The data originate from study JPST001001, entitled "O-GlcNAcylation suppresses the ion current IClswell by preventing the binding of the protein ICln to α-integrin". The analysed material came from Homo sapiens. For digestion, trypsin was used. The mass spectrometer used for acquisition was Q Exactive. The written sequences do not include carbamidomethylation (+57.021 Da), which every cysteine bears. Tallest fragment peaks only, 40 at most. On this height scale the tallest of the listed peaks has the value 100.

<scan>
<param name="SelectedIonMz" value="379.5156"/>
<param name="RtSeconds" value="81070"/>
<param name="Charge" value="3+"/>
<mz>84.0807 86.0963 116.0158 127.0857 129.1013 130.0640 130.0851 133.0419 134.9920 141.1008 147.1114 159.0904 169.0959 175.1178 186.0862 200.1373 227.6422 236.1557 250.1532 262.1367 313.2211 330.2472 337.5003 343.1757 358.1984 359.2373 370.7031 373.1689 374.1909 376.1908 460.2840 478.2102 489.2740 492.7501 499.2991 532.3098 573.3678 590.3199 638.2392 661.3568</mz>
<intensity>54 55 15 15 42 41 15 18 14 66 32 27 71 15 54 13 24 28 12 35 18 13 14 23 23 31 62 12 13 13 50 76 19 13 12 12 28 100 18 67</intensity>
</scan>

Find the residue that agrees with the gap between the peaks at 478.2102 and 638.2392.
The spacing comes out at 160.0290. That corresponds to cysteine (C) with carbamidomethylation, residue mass 160.0306.

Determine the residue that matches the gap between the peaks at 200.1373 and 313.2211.
Here the gap is 113.0838, a match for leucine or isoleucine (L/I) with its residue mass of 113.0841.

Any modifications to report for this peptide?
No, there is none to report.

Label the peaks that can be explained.
y4 = 478.21 | immonium L/I = 86.10 | immonium K-NH3 = 84.08 | y1-H2O = 129.10 | y2 = 262.14 | y1 = 147.11 | immonium W = 159.09 | b3 = 313.22 | y5 = 638.24 | immonium C(cam) = 133.04 | y1-NH3 = 130.09 | b2 = 200.14 | y3-H2O = 373.17 | b4++ = 250.15 | b4 = 499.30

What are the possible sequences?
KALWCSEDK
P(correct): 0.99
Not ruled out: n/a